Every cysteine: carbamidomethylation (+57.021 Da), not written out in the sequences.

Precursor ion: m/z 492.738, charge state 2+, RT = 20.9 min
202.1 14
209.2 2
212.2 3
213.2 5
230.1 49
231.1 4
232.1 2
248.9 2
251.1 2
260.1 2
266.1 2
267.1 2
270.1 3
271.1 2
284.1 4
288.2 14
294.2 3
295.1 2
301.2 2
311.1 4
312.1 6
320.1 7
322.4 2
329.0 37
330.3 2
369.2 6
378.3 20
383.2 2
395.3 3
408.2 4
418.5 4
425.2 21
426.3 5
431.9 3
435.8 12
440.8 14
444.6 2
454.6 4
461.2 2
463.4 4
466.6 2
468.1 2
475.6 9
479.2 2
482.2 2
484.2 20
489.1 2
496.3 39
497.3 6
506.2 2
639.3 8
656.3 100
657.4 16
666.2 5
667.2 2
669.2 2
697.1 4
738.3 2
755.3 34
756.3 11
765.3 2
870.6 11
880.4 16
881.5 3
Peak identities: 288.2 y2 | 425.2 y3 | 496.3 y4 | 656.3 y5 | 755.3 y6 | 378.3 y6^2 | 435.8 y7^2 | 230.1 b2 | 329.0 b3 | 697.1 b6 | 270.1 y2-H2O | 408.2 y3-NH3 | 479.2 y4-NH3 | 639.3 y5-NH3 | 738.3 y6-NH3 | 213.2 b2-NH3 | 311.1 b3-H2O | 312.1 b3-NH3 | 202.1 a2 | 301.2 a3 | 426.3 y3 13C | 497.3 y4 13C | 657.4 y5 13C | 756.3 y6 13C
Interpretation: NDVCAHIR 0.99
Share of listed intensity explained: 72%
Backbone bonds with an ion: 6 of 7
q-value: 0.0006
Protein: Triosephosphate isomerase (tpiA, P27876)
Residues: 184-191
Species: Bacillus subtilis
Cleavage: one end was not made by the enzyme
Order not shown by the fragments: I7-R8

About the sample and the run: Biological source: Bacillus subtilis subsp. subtilis NCIB 3610 = ATCC 6051 = DSM 10. Sample conditions: strain: NCIB 3610; material: pellicle biofilm cells; time: 28 h. The protein sample was treated with trypsin for digestion. Frag. method: HCD. Fragment m/z values are accurate only to about 0.5.